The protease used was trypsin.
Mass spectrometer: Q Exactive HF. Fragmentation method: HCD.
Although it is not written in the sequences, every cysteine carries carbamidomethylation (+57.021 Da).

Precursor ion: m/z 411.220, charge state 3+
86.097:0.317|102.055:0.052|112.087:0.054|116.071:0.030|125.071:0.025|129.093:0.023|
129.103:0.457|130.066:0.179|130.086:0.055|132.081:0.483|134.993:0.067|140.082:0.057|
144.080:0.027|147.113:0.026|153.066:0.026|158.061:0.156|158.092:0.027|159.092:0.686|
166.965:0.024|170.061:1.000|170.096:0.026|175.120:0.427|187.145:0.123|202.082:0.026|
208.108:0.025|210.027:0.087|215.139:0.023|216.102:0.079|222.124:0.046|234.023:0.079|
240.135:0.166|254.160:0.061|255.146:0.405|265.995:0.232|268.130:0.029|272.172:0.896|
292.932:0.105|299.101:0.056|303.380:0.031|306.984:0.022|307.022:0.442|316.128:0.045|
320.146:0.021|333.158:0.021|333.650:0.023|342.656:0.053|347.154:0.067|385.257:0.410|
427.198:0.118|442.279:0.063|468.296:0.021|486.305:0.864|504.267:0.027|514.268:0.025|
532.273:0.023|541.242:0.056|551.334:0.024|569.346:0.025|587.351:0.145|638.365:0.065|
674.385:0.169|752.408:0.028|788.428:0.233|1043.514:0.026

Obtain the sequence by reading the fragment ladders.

The uncharged mass of the precursor at m/z 411.220 (3+) is 1230.638 Da.

Series: y; read from: C-terminus; start: water plus a proton (19.018):
y1 175.120: +156.102 = R
y2 272.172: +97.052 = P
y3 385.257: +113.085 = L/I
y4 486.305: +101.048 = T
y5 587.351: +101.046 = T
y6 674.385: +87.034 = S
y7 788.428: +114.043 = N
From the end of the y ladder to the whole peptide (MH+): 443.22 = a stretch of undetermined residues

Together the steps give {443.22}NSTTLPR, with each open stretch written as its mass. L stands for leucine or isoleucine, which have the same mass.

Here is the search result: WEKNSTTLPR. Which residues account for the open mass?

443.22 = WEK (calculated 443.217)
Calculated mass 1230.636 Da; observed 1230.638 Da.

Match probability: 0.99
Matched peaks: 175.120 is y1 | 272.172 is y2 | 385.257 is y3 | 486.305 is y4 | 587.351 is y5 | 674.385 is y6 | 788.428 is y7 | 316.128 is b2 | 158.092 is y1-NH3 | 254.160 is y2-H2O | 255.146 is y2-NH3 | 468.296 is y4-H2O | 569.346 is y5-H2O | 427.198 is b3-NH3 | 541.242 is b4-NH3 | 187.145 is int TL-CO | 202.082 is int NS | 215.139 is int TL | 86.097 is imm. L/I | 102.055 is imm. E | 112.087 is imm. R-NH3 | 159.092 is imm. W